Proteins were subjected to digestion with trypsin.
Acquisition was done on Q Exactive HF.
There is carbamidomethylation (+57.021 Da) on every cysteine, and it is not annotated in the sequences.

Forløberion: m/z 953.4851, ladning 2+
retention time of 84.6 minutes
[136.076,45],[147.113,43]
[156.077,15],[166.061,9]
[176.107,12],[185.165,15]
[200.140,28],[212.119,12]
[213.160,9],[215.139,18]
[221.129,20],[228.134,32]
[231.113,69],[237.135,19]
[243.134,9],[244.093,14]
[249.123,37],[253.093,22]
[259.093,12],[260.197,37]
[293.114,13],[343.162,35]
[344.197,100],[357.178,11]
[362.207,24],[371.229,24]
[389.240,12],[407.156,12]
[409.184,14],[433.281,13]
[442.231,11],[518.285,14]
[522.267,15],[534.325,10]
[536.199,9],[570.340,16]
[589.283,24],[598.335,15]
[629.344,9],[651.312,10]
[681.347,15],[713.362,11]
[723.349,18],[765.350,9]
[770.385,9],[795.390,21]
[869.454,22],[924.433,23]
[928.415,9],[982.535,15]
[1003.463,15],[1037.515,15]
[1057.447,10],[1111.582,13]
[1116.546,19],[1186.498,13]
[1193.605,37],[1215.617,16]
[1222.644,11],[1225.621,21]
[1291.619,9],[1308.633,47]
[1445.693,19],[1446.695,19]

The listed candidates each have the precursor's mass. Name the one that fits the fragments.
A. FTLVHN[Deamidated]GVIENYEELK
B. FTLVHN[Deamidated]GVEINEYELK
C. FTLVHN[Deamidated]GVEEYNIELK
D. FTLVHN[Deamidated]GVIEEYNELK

Option: A; peptide: FTLVHN[Deamidated]GVIENYEELK. b and y ions matched to peaks: 21 for A, 18 for B, 14 for C and 18 for D.

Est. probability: 0.99
Ions assigned: 147.113 [y1], 260.197 [y2], 389.240 [y3], 518.285 [y4], 681.347 [y5], 795.390 [y6], 924.433 [y7], 1037.515 [y8], 1193.605 [y10], 1308.633 [y11], 1445.693 [y12], 723.349 [y12^2], 249.123 [b2], 362.207 [b3], 598.335 [b5], 713.362 [b6], 770.385 [b7], 869.454 [b8], 982.535 [b9], 1111.582 [b10], 1225.621 [b11], 371.229 [y3-H2O], 231.113 [b2-H2O], 344.197 [b3-H2O], 221.129 [a2], 570.340 [a5], 185.165 [int LV-CO], 213.160 [int LV], 215.139 [int TL], 237.135 [int VH], 243.134 [int IE], 244.093 [int EN], 253.093 [int HN[Deamidated]], 259.093 [int EE], 293.114 [int YE], 357.178 [int IEN], 407.156 [int ENY], 409.184 [int VHN[Deamidated]G], 536.199 [int ENYE], 136.076 [imm. Y], 1446.695 [y12 13C]